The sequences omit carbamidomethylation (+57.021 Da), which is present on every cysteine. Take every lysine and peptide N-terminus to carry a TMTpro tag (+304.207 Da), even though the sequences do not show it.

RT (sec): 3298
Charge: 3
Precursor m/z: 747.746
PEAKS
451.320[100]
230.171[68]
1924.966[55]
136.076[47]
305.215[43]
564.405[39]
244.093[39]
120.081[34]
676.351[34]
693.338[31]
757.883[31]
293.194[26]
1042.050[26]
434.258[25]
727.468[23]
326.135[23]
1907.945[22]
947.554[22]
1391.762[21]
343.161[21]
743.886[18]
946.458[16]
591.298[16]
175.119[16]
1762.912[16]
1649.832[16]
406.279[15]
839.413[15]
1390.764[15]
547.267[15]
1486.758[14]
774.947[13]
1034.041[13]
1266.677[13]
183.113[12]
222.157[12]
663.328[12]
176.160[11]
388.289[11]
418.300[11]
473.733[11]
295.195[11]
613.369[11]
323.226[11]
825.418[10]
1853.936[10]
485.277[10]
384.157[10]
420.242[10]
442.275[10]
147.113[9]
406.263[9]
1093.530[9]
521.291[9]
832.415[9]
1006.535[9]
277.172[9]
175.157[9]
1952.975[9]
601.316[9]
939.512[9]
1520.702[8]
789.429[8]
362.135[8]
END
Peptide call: ESGDRNFAIGYYLK 99%
Molecular formula: C90[13C]14H159N21[15N]4O29; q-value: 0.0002; Protein match: Glutaminase kidney isoform, mitochondrial (Gls, P13264); Location: 388-401; Organism: Rattus norvegicus; Neutral mass: 2240.216 Da; Order not fixed by the main ion series: G3-D4, R5-A8
Ion assignments: {"imm. F": 120.081, "imm. Y": 136.076, "cleaved tag": 305.215, "internal GYY": 384.157, "a1": 406.263, "b1": 434.258, "y1": 451.320, "b6-NH3^2": 473.733, "b2": 521.291, "b7-NH3^2": 547.267, "y2": 564.405, "b8^2": 591.298, "b10^2": 676.351, "b4": 693.338, "y3": 727.468, "b11^2": 757.883, "y10^2": 774.947, "b5-NH3": 832.415, "b12^2": 839.413, "b6-NH3": 946.458, "y5": 947.554, "b7-NH3": 1093.530}

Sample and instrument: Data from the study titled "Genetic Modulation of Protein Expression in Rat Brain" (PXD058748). Organism(s): Rattus norvegicus. Recorded for this sample: material: whole brain. The digestion used trypsin. Mass spectrometer Orbitrap Fusion, fragmentation HCD.